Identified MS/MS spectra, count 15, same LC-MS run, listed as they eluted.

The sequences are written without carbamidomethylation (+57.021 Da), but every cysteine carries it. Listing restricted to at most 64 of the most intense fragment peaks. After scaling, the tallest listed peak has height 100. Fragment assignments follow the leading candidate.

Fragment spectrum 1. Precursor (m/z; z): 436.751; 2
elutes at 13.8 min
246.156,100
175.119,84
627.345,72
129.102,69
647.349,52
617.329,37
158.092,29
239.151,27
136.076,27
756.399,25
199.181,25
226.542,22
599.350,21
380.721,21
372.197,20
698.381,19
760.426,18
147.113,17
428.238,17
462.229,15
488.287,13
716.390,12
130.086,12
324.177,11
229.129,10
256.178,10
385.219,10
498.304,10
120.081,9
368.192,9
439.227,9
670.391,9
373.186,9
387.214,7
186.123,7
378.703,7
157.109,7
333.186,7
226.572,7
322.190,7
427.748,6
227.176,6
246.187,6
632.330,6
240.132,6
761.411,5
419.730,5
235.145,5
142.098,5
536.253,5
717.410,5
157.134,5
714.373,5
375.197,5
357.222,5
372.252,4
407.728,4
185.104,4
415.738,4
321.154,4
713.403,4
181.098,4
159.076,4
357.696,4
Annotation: 157.109 -> y1-H2O; 158.092 -> y1-NH3; 175.119 -> y1; 229.129 -> y2-NH3; 239.151 -> b2-NH3; 246.156 -> y2; 256.178 -> b2; 357.222 -> a3; 368.192 -> b3-NH3; 375.197 -> y3; 378.703 -> y6-NH3++; 385.219 -> b3; 387.214 -> y6++; 427.748 -> p-H2O++; 428.238 -> p-NH3++; 488.287 -> y4; 498.304 -> b4; 599.350 -> a5; 617.329 -> y5; 627.345 -> b5; 670.391 -> a6; 698.381 -> b6; 756.399 -> y6-NH3
Top candidate: VREIEAR
Confidence: 99%
Calculated mass: 871.4876 Da
Intensity explained: 53%
Organism: Fervidobacterium pennivorans

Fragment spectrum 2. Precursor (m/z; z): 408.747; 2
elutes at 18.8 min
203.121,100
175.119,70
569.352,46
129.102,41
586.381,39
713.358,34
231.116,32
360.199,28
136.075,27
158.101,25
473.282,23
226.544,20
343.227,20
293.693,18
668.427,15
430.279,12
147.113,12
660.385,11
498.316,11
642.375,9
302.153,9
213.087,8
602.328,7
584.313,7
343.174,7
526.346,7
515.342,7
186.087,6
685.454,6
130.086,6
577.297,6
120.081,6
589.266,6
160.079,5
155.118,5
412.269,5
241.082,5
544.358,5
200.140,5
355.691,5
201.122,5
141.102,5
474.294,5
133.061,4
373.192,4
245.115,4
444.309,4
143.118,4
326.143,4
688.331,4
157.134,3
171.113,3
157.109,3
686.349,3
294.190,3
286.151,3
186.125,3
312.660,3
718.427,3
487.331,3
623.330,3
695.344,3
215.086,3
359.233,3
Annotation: 143.118 -> int VA-CO; 157.109 -> y1-H2O; 171.113 -> int VA; 175.119 -> y1; 203.121 -> a2; 231.116 -> b2; 293.693 -> y5++; 302.153 -> b3; 343.227 -> y6++; 373.192 -> b4; 412.269 -> int AALR; 444.309 -> y3; 498.316 -> y4-NH3; 515.342 -> y4; 569.352 -> y5-NH3; 586.381 -> y5; 642.375 -> b6; 668.427 -> y6-NH3; 685.454 -> y6
Top candidate: MVAALRR
Confidence: 99%
Calculated mass: 815.4800 Da
Intensity explained: 50%

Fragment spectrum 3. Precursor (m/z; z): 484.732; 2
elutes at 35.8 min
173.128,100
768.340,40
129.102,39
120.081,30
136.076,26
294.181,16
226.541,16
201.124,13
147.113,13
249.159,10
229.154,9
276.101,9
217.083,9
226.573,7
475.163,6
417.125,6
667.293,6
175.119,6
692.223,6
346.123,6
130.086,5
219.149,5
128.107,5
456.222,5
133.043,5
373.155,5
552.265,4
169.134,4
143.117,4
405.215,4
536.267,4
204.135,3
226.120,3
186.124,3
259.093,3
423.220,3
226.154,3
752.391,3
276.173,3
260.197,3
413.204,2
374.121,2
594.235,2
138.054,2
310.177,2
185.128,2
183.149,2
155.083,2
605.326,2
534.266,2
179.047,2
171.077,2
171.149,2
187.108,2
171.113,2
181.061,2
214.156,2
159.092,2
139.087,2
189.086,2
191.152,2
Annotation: 120.081 -> F immonium; 129.102 -> y1-H2O; 130.086 -> y1-NH3; 147.113 -> y1; 173.128 -> a2; 189.086 -> int TD-CO; 201.124 -> b2; 217.083 -> int TD; 259.093 -> int EE; 276.173 -> y2-H2O; 294.181 -> y2; 346.123 -> int TDE; 374.121 -> int DEE; 405.215 -> y3-H2O; 423.220 -> y3; 475.163 -> int TDEE; 552.265 -> y4; 667.293 -> y5; 768.340 -> y6
Top candidate: SITDEEFK
Confidence: 99%
Calculated mass: 967.4498 Da
Intensity explained: 62%
Organism: Fervidobacterium pennivorans

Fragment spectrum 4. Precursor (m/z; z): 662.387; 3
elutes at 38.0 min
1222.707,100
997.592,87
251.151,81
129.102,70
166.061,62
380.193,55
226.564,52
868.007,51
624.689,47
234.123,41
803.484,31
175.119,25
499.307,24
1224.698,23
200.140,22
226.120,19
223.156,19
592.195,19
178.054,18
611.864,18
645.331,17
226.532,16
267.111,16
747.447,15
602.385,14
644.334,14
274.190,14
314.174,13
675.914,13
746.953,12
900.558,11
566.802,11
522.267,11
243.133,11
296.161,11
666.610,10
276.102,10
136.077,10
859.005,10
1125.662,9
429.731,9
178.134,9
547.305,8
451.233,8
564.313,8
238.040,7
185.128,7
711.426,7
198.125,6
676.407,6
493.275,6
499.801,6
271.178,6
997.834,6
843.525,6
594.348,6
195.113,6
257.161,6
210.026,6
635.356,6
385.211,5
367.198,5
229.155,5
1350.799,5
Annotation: 175.119 -> y1; 185.128 -> int LA; 198.125 -> int PQ-CO; 200.140 -> y3-NH3++; 223.156 -> a2; 226.120 -> int PQ; 243.133 -> int EL; 251.151 -> b2; 267.111 -> int HE; 271.178 -> int AAK; 296.161 -> int ELA-H2O; 314.174 -> int ELA; 380.193 -> b3; 385.211 -> int ELAA; 451.233 -> int HELA; 493.275 -> b4; 499.307 -> y8++; 564.313 -> b5; 602.385 -> y4; 611.864 -> y10++; 635.356 -> b6; 675.914 -> y11++; 711.426 -> y12++; 746.953 -> y13++; 747.447 -> y13++ isotope; 803.484 -> y14++; 843.525 -> y6; 859.005 -> y15-H2O++; 868.007 -> y15++; 900.558 -> y7; 997.592 -> y8; 1125.662 -> y9; 1222.707 -> y10; 1350.799 -> y11
Top candidate: IHELAAKPQPGQIWIKR
Confidence: 99%
Calculated mass: 1984.1370 Da
Intensity explained: 58%
Organism: Fervidobacterium pennivorans

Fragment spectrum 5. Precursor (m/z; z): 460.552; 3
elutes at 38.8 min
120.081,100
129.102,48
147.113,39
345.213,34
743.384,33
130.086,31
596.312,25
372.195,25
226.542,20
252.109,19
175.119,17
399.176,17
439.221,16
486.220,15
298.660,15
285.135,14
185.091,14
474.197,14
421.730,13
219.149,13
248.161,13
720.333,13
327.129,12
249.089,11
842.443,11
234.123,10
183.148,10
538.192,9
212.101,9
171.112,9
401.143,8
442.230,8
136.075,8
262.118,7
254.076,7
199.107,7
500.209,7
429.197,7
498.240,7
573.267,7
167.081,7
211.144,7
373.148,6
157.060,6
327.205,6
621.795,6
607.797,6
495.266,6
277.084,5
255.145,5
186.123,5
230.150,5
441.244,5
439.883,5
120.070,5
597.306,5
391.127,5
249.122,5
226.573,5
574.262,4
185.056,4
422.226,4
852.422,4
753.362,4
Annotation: 120.081 -> F immonium; 129.102 -> y1-H2O; 130.086 -> y1-NH3; 147.113 -> y1; 171.112 -> int PT-CO; 199.107 -> int PT; 212.101 -> int NP; 230.150 -> y2-H2O; 234.123 -> int NF-CO; 248.161 -> y2; 249.089 -> a2; 252.109 -> int HN; 262.118 -> int NF; 277.084 -> b2; 285.135 -> int FH; 298.660 -> y5++; 327.129 -> b3-CH4SO; 327.205 -> y3-H2O; 345.213 -> y3; 372.195 -> y6++; 391.127 -> b3; 399.176 -> int FHN; 421.730 -> y7++; 439.221 -> p-CH4SO+++; 441.244 -> y4-H2O; 442.230 -> y4-NH3; 474.197 -> b4-CH4SO; 495.266 -> y8++; 538.192 -> b4; 573.267 -> b5-CH4SO; 596.312 -> y5; 607.797 -> y10-H2O++; 720.333 -> b6-CH4SO; 743.384 -> y6; 842.443 -> y7
Top candidate: M(ox)ENFVFHNPTK
Confidence: 99%
Calculated mass: 1378.6340 Da
Intensity explained: 73%
Organism: Fervidobacterium pennivorans

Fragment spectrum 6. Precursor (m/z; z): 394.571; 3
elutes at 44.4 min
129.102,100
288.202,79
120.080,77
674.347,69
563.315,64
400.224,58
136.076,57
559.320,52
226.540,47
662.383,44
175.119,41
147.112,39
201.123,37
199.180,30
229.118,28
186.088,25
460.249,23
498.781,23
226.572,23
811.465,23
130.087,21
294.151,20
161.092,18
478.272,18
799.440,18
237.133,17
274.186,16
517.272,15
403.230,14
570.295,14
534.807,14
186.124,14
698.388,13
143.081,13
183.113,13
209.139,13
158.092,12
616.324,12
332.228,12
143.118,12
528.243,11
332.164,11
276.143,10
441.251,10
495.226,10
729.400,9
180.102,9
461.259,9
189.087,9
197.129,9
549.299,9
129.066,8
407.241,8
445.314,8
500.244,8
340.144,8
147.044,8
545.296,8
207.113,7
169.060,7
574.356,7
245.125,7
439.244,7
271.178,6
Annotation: 158.092 -> y1-NH3; 175.119 -> y1; 199.180 -> a2; 245.125 -> y2-NH3; 400.224 -> y7++; 407.241 -> int LGVH; 478.272 -> y9++; 534.807 -> y10++; 563.315 -> y5; 662.383 -> y6; 799.440 -> y7
Top candidate: LLGVHVSTISR
Confidence: 99%
Calculated mass: 1180.6928 Da
Intensity explained: 22%
Organism: Fervidobacterium pennivorans
Another precursor seems to contribute: IM(ox)AYIEIGKK [z=3] - 147.112 -> y1; 332.164 -> b3; 332.228 -> y3; 445.314 -> y4; 495.226 -> b4; 574.356 -> y5

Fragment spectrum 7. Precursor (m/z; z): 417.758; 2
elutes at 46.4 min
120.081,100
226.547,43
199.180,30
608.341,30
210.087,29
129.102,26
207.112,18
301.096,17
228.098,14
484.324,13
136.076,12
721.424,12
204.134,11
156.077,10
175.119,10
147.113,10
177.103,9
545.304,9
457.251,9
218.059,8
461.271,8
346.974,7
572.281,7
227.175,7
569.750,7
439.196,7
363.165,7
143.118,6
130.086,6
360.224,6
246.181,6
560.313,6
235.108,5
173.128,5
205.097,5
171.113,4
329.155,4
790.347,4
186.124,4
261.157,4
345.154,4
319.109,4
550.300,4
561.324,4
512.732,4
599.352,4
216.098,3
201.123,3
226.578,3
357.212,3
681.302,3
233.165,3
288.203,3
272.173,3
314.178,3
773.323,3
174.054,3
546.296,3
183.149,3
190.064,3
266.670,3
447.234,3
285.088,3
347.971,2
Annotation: 120.081 -> F immonium; 129.102 -> y1-H2O; 130.086 -> y1-NH3; 147.113 -> y1; 199.180 -> a2; 227.175 -> b2; 246.181 -> y2; 345.154 -> int FSQ-H2O; 357.212 -> y3-NH3; 363.165 -> int FSQ; 461.271 -> b4; 608.341 -> y5; 721.424 -> y6
Top candidate: ILFSQVK
Confidence: 90%
Calculated mass: 833.5011 Da
Intensity explained: 41%
Organism: Fervidobacterium pennivorans

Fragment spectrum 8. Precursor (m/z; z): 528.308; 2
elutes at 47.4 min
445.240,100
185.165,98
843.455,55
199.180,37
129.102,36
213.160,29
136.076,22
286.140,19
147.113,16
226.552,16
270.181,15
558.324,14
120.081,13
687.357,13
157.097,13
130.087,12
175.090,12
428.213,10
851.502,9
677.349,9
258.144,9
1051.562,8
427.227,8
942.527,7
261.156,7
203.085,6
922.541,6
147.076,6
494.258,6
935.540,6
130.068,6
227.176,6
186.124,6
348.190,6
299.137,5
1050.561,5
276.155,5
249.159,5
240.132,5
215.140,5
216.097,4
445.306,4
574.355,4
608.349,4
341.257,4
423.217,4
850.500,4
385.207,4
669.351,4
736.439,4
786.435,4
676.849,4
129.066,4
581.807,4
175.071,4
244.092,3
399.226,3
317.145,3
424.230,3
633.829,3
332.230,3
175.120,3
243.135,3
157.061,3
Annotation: 129.102 -> y1-H2O; 130.087 -> y1-NH3; 147.113 -> y1; 157.097 -> int VG; 185.165 -> a2; 213.160 -> b2; 215.140 -> int EI-CO; 243.135 -> int EI; 261.156 -> y2; 270.181 -> b3; 286.140 -> int GVE; 299.137 -> int PSN; 348.190 -> y3; 385.207 -> y7-NH3++; 399.226 -> int GVEI; 427.227 -> y4-H2O; 428.213 -> y4-NH3; 445.240 -> y4; 558.324 -> y5; 669.351 -> y6-H2O; 786.435 -> y7; 843.455 -> y8; 942.527 -> y9
Top candidate: IVGVEIPSNK
Confidence: 99%
Calculated mass: 1054.6023 Da
Intensity explained: 62%
Organism: Fervidobacterium pennivorans

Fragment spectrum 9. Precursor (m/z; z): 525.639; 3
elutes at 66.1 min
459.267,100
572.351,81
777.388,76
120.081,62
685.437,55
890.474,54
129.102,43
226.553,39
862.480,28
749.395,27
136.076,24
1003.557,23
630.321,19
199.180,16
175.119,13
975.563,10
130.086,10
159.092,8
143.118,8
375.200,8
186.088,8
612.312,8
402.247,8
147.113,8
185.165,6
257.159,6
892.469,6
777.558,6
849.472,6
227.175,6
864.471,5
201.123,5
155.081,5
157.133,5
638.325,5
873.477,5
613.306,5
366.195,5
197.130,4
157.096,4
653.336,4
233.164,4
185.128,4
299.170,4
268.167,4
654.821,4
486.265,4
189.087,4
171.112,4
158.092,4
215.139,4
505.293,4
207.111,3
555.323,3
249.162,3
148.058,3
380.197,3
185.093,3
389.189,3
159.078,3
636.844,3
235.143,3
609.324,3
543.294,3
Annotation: 120.081 -> F immonium; 143.118 -> int LG-CO; 158.092 -> y1-NH3; 171.112 -> int LG; 175.119 -> y1; 186.088 -> int GQ; 199.180 -> int IL-CO; 227.175 -> int IL; 257.159 -> y2-NH3; 299.170 -> int LGQ; 380.197 -> b7-H2O++; 402.247 -> y3; 459.267 -> y4; 486.265 -> b4; 555.323 -> y5-NH3; 572.351 -> y5; 612.312 -> b6-H2O; 630.321 -> b6; 685.437 -> y6; 749.395 -> a7; 777.388 -> b7; 862.480 -> a8; 890.474 -> b8; 975.563 -> a9; 1003.557 -> b9
Top candidate: LRSEGSFILLGQVR
Confidence: 99%
Calculated mass: 1573.8940 Da
Intensity explained: 70%
Organism: Fervidobacterium pennivorans

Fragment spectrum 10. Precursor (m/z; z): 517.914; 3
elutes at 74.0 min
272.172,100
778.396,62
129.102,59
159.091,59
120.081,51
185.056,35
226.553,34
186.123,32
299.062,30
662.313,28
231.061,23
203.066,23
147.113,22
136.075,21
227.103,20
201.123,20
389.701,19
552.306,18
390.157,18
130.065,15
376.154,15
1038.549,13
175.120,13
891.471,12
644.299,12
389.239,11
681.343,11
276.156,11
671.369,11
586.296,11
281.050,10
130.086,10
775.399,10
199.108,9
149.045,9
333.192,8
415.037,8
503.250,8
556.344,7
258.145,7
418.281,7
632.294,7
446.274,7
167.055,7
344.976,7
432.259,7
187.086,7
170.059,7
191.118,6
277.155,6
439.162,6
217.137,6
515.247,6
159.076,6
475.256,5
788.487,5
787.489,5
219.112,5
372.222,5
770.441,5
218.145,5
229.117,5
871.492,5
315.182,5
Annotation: 136.075 -> Y immonium; 159.091 -> W immonium; 175.120 -> y1; 201.123 -> a2; 229.117 -> b2; 272.172 -> y2; 376.154 -> b3; 439.162 -> int M(ox)YQ; 586.296 -> y5; 662.313 -> y10++
Top candidate: DIM(ox)YQIWQADPR
Confidence: 90%
Calculated mass: 1550.7188 Da
Intensity explained: 27%
Organism: Fervidobacterium pennivorans
Another precursor seems to contribute: DDVGKFLPEYLEK [z=3] - 147.113 -> y1; 231.061 -> b2; 276.156 -> y2; 389.239 -> y3; 515.247 -> b5; 552.306 -> y4; 681.343 -> y5; 775.399 -> b7; 778.396 -> y6; 1038.549 -> y8

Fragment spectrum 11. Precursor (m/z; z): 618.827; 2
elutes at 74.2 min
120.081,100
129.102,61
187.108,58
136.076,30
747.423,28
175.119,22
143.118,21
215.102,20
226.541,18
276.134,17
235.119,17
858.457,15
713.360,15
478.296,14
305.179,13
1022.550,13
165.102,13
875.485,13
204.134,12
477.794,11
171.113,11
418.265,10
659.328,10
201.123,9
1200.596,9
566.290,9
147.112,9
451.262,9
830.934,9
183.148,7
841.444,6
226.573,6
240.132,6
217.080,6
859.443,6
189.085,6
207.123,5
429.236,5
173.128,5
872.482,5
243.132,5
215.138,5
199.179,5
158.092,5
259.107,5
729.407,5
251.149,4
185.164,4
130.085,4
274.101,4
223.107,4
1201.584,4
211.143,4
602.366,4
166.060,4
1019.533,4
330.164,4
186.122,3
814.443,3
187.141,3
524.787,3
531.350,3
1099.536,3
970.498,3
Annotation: 120.081 -> F immonium; 129.102 -> y1-H2O; 130.085 -> y1-NH3; 147.112 -> y1; 173.128 -> int SL-CO; 186.122 -> y2-H2O; 187.108 -> a2; 189.085 -> int ES-CO; 201.123 -> int SL; 204.134 -> y2; 215.102 -> b2; 215.138 -> int LT; 217.080 -> int ES; 276.134 -> int FQ; 305.179 -> y3; 330.164 -> int ESL; 418.265 -> y4; 429.236 -> y8-H2O++; 531.350 -> y5; 729.407 -> y7-H2O; 747.423 -> y7; 858.457 -> y8-NH3; 875.485 -> y8; 1022.550 -> y9
Top candidate: DVFQESLLTGK
Confidence: 99%
Calculated mass: 1235.6398 Da
Intensity explained: 56%
Organism: Fervidobacterium pennivorans

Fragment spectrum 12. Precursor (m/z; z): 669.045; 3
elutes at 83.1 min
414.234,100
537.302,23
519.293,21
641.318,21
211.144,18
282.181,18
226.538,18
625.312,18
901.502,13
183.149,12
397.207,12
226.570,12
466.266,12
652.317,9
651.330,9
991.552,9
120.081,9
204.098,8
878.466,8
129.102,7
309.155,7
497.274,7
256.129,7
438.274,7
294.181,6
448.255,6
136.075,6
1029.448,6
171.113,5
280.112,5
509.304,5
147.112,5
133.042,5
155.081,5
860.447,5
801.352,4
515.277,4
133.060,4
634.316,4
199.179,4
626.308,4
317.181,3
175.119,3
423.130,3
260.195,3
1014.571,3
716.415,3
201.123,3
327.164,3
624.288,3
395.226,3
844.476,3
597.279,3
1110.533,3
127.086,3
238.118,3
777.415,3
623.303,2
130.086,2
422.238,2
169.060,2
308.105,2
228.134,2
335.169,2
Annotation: 129.102 -> y1-H2O; 130.086 -> y1-NH3; 136.075 -> Y immonium; 147.112 -> y1; 260.195 -> y2; 414.234 -> y7-NH3++; 716.415 -> y6; 777.415 -> b7; 844.476 -> y7; 860.447 -> b8-H2O; 878.466 -> b8; 901.502 -> y8; 991.552 -> b9; 1014.571 -> y9
Top candidate: KYGLTVDTLIGQEDIVIK
Confidence: 90%
Calculated mass: 2004.1143 Da
Intensity explained: 32%
Organism: Fervidobacterium pennivorans

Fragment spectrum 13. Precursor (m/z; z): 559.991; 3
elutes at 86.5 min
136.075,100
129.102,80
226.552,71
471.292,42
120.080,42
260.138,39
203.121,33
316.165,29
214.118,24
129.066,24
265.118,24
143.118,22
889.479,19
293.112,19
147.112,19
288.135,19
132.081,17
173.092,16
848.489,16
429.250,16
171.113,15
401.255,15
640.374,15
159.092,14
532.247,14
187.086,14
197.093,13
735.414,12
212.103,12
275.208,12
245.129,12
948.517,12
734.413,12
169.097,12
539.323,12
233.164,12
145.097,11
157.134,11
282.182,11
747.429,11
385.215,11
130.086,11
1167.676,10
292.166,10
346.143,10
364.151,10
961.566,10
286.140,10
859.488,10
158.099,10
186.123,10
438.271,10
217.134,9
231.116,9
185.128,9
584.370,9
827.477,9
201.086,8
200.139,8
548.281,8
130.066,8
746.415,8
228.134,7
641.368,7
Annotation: 120.080 -> F immonium; 129.102 -> y1-H2O; 130.086 -> y1-NH3; 136.075 -> Y immonium; 147.112 -> y1; 186.123 -> a2; 197.093 -> b2-NH3; 214.118 -> b2; 438.271 -> int LPNL; 471.292 -> y4; 584.370 -> y5; 747.429 -> y6; 848.489 -> y7; 961.566 -> y8
Top candidate: VNLFDKLTYLPNLK
Confidence: 99%
Calculated mass: 1676.9501 Da
Intensity explained: 35%
Organism: Fervidobacterium pennivorans

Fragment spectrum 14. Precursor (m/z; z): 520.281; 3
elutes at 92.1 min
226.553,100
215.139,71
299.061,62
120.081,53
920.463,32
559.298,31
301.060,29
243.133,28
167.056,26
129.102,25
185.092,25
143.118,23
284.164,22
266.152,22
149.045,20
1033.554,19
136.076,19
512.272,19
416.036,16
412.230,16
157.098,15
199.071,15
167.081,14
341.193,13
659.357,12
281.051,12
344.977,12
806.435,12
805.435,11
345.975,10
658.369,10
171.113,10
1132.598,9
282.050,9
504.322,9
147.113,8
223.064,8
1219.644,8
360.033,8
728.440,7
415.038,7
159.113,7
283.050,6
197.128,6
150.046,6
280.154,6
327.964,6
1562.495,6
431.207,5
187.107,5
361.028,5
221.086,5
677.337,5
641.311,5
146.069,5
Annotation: 120.081 -> F immonium; 129.102 -> y1-H2O; 147.113 -> y1; 215.139 -> a2; 243.133 -> b2; 280.154 -> y5++; 341.193 -> y3; 412.230 -> y4; 512.272 -> int PSVLD; 559.298 -> y5; 658.369 -> y6; 805.435 -> y7; 806.435 -> y7 isotope; 920.463 -> y8; 1033.554 -> y9; 1219.644 -> y11
Top candidate: LEPSVLDFVFAGHK
Confidence: 99%
Calculated mass: 1557.8191 Da
Intensity explained: 38%
Organism: Fervidobacterium pennivorans

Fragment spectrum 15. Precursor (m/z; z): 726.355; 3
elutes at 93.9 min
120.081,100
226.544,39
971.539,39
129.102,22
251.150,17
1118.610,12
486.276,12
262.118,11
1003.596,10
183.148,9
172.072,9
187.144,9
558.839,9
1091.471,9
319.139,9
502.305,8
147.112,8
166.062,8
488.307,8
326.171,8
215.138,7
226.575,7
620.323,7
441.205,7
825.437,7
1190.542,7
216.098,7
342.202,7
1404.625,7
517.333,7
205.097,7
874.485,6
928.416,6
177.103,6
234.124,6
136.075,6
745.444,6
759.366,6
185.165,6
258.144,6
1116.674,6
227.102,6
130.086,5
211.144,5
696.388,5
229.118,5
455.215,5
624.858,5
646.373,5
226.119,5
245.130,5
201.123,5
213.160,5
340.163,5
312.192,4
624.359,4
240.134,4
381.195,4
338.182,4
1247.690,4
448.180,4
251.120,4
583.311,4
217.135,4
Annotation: 120.081 -> F immonium; 129.102 -> y1-H2O; 130.086 -> y1-NH3; 136.075 -> Y immonium; 147.112 -> y1; 172.072 -> b2; 251.120 -> y5-H2O++; 258.144 -> y2-H2O; 319.139 -> b3; 342.202 -> int EVI; 448.180 -> b4; 759.366 -> y14++; 928.416 -> y9; 1091.471 -> y10; 1190.542 -> y11; 1404.625 -> y13
Top candidate: NGFEVILDVVYNHTGEGGEK
Confidence: 90%
Calculated mass: 2176.0437 Da
Intensity explained: 36%
Organism: Fervidobacterium pennivorans

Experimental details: The material is from Fervidobacterium pennivorans DSM 9078. Sample conditions: strain: DSM 9078; genome: CP003260. Protease used: trypsin. The data come from Orbitrap Exploris 480.